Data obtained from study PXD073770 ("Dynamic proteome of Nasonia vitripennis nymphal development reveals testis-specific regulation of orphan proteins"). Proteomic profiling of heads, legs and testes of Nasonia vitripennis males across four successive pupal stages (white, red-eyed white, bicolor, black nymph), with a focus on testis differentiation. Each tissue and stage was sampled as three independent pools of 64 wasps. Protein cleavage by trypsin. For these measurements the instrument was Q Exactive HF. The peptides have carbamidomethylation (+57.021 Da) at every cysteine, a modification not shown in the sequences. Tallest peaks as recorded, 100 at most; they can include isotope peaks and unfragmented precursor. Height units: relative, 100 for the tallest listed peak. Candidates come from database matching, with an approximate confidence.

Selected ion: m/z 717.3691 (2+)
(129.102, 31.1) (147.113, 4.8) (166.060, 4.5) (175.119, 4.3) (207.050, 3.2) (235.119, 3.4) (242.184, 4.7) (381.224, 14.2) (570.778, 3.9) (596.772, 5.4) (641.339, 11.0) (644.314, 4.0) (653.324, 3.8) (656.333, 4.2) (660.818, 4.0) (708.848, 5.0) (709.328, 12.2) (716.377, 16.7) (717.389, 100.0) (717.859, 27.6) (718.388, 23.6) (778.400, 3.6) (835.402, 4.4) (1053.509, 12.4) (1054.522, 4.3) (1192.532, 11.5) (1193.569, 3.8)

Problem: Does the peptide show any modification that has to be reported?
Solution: None.

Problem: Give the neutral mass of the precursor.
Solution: Take the m/z, subtract 1.00728, multiply what remains by 2, and you get 1432.724 Da.

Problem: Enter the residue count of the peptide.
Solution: The peptide is 12 residues long.

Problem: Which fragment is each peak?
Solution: 147.113 [y1] | 381.224 [y3] | 641.339 [y5] | 778.400 [y6] | 1192.532 [y10] | 596.772 [y10++] | 660.818 [y11++] | 242.184 [b2] | 656.333 [b6] | 1053.509 [b9] | 644.314 [b11++] | 129.102 [y1-H2O] | 708.848 [precursor-NH3++] | 235.119 [HP internal]

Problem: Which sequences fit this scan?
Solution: LKANNDHPYPHK 99%

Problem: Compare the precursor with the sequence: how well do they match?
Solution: Calc. m/z 717.3678, error +1.7 ppm.

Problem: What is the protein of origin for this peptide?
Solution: Lysine--tRNA ligase (100114247, A0A7M7IQY8), residues 102 to 113.